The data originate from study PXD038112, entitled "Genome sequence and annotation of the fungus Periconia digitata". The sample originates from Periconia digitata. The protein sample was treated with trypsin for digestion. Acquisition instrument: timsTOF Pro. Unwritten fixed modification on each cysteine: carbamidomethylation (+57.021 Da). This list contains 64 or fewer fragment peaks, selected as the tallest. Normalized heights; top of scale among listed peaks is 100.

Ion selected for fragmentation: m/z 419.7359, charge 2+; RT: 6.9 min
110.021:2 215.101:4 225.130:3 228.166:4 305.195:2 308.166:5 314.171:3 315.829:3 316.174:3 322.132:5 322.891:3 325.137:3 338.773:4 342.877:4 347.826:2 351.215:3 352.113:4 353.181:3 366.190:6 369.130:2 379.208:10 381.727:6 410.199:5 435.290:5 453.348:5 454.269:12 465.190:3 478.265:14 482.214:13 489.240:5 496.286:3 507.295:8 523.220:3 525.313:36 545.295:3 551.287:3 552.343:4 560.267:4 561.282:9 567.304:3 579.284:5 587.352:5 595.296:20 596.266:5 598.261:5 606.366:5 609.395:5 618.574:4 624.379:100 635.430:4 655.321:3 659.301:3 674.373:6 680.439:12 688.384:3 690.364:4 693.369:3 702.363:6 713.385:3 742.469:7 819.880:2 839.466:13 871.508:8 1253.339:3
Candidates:
1. DVVAHGIK (0.85)
PTMs: none | Share of listed intensity explained: 40% | Bond coverage: 4 of 7 | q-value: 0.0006
Peaks accounted for: {"215.101": "b2", "314.171": "b3", "379.208": "internal AHGI", "454.269": "y4", "525.313": "y5", "551.287": "a6", "561.282": "b6-H2O", "579.284": "b6", "624.379": "y6"}